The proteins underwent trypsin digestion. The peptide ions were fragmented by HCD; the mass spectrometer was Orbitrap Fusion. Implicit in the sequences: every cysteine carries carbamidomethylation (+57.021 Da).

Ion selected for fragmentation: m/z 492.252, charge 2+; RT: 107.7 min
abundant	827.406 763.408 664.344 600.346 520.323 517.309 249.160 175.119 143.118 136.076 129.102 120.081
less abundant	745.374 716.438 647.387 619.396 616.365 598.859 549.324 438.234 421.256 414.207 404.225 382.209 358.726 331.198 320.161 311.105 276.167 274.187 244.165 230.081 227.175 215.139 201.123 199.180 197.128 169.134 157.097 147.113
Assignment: (+43.01)-LYM(+15.99)LQTR
Probability correct: 0.85
Modifications: carbamylation on the N-terminus and oxidation on M3; Chemical formula: C42H70N12O13S; Monoisotopic mass: 982.4906 Da; Precursor neutral mass: 982.489 Da
Matched peaks: a1 at 129.102 | immonium Y at 136.076 | b1 at 157.097 | y1 at 175.119 | y2 at 276.167 | YM(+15.99) internal at 311.105 | b2 at 320.161 | y6-CH4SO 2+ at 382.209 | y3 at 404.225 | y6 2+ at 414.207 | y4 at 517.309 | y5-CH4SO at 600.346 | y5 at 664.344 | y6-CH4SO at 763.408 | y6 at 827.406